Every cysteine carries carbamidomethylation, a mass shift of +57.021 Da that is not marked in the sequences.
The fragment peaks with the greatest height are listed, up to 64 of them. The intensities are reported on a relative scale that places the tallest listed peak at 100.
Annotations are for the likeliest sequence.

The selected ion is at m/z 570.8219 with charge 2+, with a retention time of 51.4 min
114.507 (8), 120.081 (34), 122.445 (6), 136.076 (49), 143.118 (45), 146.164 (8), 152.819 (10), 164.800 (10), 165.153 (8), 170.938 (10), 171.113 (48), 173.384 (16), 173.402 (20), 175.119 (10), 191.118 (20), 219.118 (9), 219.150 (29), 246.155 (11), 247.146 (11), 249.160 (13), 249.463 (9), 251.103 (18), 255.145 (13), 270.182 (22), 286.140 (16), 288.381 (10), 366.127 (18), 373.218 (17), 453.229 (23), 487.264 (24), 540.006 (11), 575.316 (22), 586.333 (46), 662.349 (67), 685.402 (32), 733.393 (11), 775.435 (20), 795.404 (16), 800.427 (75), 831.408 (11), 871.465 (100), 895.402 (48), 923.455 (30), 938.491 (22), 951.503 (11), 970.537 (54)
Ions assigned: y1+ 175.12, y3+ 373.22, y4+ 487.26, y5+ 586.33, y6+ 685.40, y7+ 800.43, y8+ 871.47, y9+ 970.54, b2+ 171.11, b3+ 270.18, a2+ 143.12, internal VAD 286.14
Peptide matches:
1. AVVADVVNPTR [99%]
Modifications: none
Formula: C49H85N15O16
Theoretical neutral mass: 1139.6299 Da
Backbone bonds with an ion: 8 of 10
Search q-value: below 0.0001
Species: Ferrimicrobium acidiphilum
Residues whose order the peaks leave open: A1-V2, P9-T10

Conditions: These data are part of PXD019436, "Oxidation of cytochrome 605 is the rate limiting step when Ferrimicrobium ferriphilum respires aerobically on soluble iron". The material is from Ferrimicrobium acidiphilum DSM 19497. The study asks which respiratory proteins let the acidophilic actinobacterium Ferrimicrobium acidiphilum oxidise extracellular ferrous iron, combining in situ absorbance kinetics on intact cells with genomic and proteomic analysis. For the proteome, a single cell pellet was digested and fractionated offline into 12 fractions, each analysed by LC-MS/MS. Peptides were produced with trypsin as the protease. Precursors were fragmented using HCD; instrument: Orbitrap Fusion.